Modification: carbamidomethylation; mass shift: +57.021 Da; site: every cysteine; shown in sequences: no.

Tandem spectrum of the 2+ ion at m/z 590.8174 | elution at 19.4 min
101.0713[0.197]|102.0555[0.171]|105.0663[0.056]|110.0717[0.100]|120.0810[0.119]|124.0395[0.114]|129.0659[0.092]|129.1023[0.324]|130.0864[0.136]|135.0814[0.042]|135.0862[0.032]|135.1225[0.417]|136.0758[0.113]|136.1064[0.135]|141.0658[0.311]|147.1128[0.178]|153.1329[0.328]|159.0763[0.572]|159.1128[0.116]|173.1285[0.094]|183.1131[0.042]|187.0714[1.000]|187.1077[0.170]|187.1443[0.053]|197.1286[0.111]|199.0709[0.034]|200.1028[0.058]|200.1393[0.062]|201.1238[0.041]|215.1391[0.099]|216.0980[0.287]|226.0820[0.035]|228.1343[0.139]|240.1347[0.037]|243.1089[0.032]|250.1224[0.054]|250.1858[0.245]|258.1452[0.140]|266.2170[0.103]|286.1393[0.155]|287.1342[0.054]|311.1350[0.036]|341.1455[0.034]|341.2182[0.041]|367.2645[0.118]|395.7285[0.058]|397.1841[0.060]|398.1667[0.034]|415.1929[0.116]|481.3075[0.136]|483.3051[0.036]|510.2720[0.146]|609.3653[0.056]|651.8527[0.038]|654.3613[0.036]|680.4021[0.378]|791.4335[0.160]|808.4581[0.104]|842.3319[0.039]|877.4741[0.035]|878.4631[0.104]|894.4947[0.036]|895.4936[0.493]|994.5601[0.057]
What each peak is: 153.1329: y1 | 266.2170: y2 | 367.2645: y3 | 481.3075: y4 | 609.3653: y5 | 680.4021: y6 | 808.4581: y7 | 895.4936: y8 | 994.5601: y9 | 187.0714: b2 | 286.1393: b3 | 135.1225: y1-H2O | 136.1064: y1-NH3 | 791.4335: y7-NH3 | 395.7285: y7-H2O 2+ | 878.4631: y8-NH3 | 159.0763: a2 | 258.1452: a3 | 159.1128: internal-VS-CO | 187.1077: internal-VS | 187.1443: internal-TL-CO | 197.1286: internal-TL-H2O | 200.1028: internal-QA | 215.1391: internal-TL | 216.0980: internal-SQ | 243.1089: internal-QN | 287.1342: internal-SQA | 415.1929: internal-SQAQ | 101.0713: imm. Q | 102.0555: imm. E
Ranking:
1. GEVSQAQNTLK[Label:13C(6)], 99%
PTMs: a heavy SILAC label on K11
Elemental formula: C42[13C]6H83N15O19
Bond coverage: 9 of 10
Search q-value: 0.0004
Protein: Early endosome antigen 1 (Eea1, Q8BL66)
Stretches of unproven order: G1-E2

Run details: Species sampled: Mus musculus. The sample: treatment: germ-free. For digestion, trypsin was used. These are HCD spectra.